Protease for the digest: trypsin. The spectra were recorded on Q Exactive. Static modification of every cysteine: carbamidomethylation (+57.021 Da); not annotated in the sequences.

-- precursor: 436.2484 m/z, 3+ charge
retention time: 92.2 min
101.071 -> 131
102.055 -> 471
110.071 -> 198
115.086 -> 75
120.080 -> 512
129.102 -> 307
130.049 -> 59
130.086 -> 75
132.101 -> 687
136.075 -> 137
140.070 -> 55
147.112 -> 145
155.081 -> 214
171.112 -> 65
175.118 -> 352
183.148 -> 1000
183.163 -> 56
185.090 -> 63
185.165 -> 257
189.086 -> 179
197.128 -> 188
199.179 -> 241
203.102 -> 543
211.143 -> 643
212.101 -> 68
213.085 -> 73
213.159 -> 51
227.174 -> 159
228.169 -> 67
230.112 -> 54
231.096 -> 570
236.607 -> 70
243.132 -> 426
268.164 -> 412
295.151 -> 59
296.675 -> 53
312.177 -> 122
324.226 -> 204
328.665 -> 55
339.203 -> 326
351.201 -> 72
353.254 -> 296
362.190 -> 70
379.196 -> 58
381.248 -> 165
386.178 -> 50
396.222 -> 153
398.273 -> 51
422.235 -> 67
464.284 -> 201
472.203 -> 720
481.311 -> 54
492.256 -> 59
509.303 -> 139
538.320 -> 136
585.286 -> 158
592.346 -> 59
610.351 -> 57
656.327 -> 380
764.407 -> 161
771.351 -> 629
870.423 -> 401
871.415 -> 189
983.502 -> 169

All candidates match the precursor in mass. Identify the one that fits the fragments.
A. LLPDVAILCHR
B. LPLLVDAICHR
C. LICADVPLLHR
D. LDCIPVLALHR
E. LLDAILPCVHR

Answer: B

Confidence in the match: near certain
Assigned peaks: 110.071 imm. H, 175.118 y1, 183.148 a2, 211.143 b2, 236.607 y3++, 295.151 y2-NH3, 312.177 y2, 324.226 b3, 328.665 y5++, 386.178 y6++, 472.203 y3, 492.256 y8++, 538.320 int PLLVD, 585.286 y4, 656.327 y5, 771.351 y6, 870.423 y7, 983.502 y8